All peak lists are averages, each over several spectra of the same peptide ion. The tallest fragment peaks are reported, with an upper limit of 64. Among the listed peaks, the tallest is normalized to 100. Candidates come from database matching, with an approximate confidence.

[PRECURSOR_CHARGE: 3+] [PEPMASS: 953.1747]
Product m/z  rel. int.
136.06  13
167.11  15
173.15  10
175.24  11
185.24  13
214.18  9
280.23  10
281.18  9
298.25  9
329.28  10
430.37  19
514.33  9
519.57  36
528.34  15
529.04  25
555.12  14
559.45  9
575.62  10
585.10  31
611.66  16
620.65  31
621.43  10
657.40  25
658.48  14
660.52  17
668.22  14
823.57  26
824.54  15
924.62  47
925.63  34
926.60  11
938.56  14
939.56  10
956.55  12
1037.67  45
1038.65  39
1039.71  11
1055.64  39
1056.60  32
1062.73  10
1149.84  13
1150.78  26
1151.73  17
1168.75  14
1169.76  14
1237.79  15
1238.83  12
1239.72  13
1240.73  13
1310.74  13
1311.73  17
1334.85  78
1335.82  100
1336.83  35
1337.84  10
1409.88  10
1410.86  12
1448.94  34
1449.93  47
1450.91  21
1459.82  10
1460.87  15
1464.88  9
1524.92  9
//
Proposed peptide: GAYLHDPTTVIAAVNPSLLTYTEGVVR
Confidence: 0.99
Modifications: none | Elemental formula: C129H205N33O40 | Monoisotopic mass: 2856.5022 Da | Bonds covered: 17 of 26 | Residues the ladder does not order: G1-D6, P7-T9, G24-V26
Assignments:
| m/z | ion |
|---|---|
| 136.06 | Imm-Y |
| 175.24 | y1 |
| 280.23 | y5 2+ |
| 329.28 | b6 2+ |
| 430.37 | y4 |
| 519.57 | y9 2+ |
| 528.34 | b10 2+ |
| 559.45 | y5 |
| 585.10 | b11 2+ |
| 620.65 | b12 2+ |
| 657.40 | b6 |
| 658.48 | b6 13C |
| 660.52 | y6 |
| 668.22 | y12 2+ |
| 823.57 | y7 |
| 824.54 | y7 13C |
| 924.62 | y8 |
| 925.63 | y8 13C |
| 938.56 | b9-H2O |
| 939.56 | b9-H2O 13C |
| 956.55 | b9 |
| 1037.67 | y9 |
| 1055.64 | b10 |
| 1056.60 | b10 13C |
| 1150.78 | y10 |
| 1151.73 | y10 13C |
| 1168.75 | b11 |
| 1237.79 | y11 |
| 1238.83 | y11 13C |
| 1239.72 | b12 |
| 1310.74 | b13 |
| 1334.85 | y12 |
| 1409.88 | b14 |
| 1448.94 | y13 |

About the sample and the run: The sample originates from Zea mays. Fragment ions were generated by HCD. MS2 resolution: low (0.5 m/z tolerance).